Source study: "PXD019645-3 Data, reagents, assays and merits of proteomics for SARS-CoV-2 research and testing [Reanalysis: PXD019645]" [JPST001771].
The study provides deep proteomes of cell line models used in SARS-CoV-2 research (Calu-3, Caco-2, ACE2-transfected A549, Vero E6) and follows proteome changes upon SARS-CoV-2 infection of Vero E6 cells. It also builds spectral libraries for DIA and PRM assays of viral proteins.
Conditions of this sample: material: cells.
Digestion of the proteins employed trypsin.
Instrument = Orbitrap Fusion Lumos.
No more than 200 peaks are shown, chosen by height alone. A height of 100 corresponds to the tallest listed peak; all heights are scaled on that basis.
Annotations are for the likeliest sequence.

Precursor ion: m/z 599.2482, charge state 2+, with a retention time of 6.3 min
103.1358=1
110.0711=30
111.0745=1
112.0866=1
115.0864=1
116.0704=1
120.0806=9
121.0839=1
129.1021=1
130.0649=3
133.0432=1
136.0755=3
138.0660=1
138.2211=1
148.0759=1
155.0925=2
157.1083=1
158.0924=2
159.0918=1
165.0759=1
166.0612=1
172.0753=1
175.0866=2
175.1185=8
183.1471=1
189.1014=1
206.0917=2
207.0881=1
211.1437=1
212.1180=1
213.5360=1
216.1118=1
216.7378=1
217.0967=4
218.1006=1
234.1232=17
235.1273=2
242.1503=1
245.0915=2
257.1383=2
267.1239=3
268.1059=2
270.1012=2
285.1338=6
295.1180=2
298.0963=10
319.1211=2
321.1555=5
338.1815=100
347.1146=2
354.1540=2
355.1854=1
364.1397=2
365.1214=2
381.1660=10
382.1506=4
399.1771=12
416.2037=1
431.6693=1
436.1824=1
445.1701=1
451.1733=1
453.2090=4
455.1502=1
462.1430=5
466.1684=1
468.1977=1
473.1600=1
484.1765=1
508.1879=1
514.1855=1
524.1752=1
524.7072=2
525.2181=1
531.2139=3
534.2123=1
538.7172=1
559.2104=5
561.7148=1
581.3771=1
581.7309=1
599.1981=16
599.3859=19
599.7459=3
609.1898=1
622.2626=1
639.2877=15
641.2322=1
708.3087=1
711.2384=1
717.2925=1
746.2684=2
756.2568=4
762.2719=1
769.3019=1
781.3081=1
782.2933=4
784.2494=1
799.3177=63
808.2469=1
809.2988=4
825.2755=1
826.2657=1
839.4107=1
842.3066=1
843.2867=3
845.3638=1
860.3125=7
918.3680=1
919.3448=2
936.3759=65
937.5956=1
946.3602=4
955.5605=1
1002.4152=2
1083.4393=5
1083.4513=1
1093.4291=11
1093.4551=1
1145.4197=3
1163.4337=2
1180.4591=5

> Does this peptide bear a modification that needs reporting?
Yes. On the peptide: carbamidomethylation on C4.

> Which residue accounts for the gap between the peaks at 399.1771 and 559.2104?
Gap of 160.0333 observed, consistent with residue mass 160.0306 for cysteine (C) with carbamidomethylation.

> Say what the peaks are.
y1 175.1185 | y2 338.1815 | y3 453.2090 | y4 639.2877 | y5 799.3177 | y6 936.3759 | y7 1083.4513 | b3 399.1771 | b4 559.2104 | b6 860.3125 | y1-18 157.1083 | y1-17 158.0924 | y2-17 321.1555 | y3-17 436.1824 | y4-17 622.2626 | y5-18 781.3081 | y5-17 782.2933 | y6-18 918.3680 | y6-17 919.3448 | b2-17 245.0915 | b3-18 381.1660 | b3-17 382.1506 | b5-18(2+) 364.1397 | b6-18 842.3066 | b6-17 843.2867 | a2 234.1232 | a4 531.2139 | internal-FH-28 257.1383 | internal-HC[+57.0215]-28 270.1012 | internal-FH 285.1338 | internal-HC[+57.0215] 298.0963 | internal-C[+57.0215]W-28 319.1211 | internal-C[+57.0215]W 347.1146 | internal-C[+57.0215]WD 462.1430 | internal-HC[+57.0215]W 484.1765 | internal-HC[+57.0215]WD 599.1981 | imm(H) 110.0711 | imm(R-17) 112.0866 | imm(F) 120.0806 | imm(C(cam)) 133.0432 | imm(Y) 136.0755 | imm(W) 159.0918 | imm(H)+i 111.0745 | imm(F)+i 121.0839 | a2+i 235.1273

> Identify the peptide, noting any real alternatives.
{"NFHC[+57.0215]WDYR": "99%"}

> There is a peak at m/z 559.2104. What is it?
The ion b4 accounts for m/z 559.2104: the first 4 residues (NFHC), charge 1+.

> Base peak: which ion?
Peak at m/z 338.1815, assigned y2: the last 2 residues (YR), charge 1+.